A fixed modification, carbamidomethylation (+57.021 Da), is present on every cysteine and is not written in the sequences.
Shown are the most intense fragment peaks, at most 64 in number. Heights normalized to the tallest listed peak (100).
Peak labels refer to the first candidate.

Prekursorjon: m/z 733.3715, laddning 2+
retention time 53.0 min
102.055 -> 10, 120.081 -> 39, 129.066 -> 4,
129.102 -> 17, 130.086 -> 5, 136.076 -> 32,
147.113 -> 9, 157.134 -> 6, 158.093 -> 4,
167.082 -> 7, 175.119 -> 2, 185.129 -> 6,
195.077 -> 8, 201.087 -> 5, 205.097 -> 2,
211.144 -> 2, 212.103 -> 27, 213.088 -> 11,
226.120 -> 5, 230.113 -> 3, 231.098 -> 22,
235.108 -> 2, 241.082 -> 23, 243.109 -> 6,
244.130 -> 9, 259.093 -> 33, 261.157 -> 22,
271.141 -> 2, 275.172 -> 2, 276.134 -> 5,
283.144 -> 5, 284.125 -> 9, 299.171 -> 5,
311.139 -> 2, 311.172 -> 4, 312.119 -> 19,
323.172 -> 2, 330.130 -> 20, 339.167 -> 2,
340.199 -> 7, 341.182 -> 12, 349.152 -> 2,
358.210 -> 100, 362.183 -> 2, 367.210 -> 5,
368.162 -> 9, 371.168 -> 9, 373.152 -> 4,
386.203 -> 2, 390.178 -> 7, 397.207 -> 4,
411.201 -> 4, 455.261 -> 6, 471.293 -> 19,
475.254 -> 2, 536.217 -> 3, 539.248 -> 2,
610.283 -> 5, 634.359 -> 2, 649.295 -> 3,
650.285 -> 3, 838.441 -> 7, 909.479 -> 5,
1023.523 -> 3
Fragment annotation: {"358.210": "y3", "120.081": "imm F", "259.093": "b2", "136.076": "imm Y", "212.103": "PN internal", "241.082": "b2-H2O", "231.098": "a2", "261.157": "y2", "330.130": "b3", "471.293": "y4", "312.119": "b3-H2O", "129.102": "y1-H2O", "341.182": "y3-NH3", "102.055": "a1", "147.113": "y1", "244.130": "y2-NH3", "368.162": "GFY internal", "340.199": "y3-H2O", "838.441": "y7", "390.178": "NAGF internal", "243.109": "NAG internal", "185.129": "AL internal", "157.134": "AL-CO internal", "276.134": "AGF internal", "299.171": "ALN internal", "610.283": "b6-H2O", "201.087": "EA internal", "283.144": "FY-CO internal", "909.479": "y8", "130.086": "y1-NH3", "129.066": "AG internal", "1023.523": "y9", "634.359": "y5", "211.144": "LP internal", "539.248": "b5-H2O", "311.139": "FY internal", "205.097": "GF internal"}
Proposed sequence: EEALNAGFYLPNK - confident
Molecular formula: C67H100N16O21; Matched intensity: 82%; Protein match: PpiC domain-containing protein (HMPREF9195_01846, A0AA87TEE2); Precursor neutral mass: 1464.728 Da; Order not fixed by the main ion series: G7-F8

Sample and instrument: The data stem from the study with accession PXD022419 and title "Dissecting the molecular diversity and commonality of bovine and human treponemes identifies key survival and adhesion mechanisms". The sample: material: cell pellet. The digesting enzyme was trypsin. Instrument used: Q Exactive.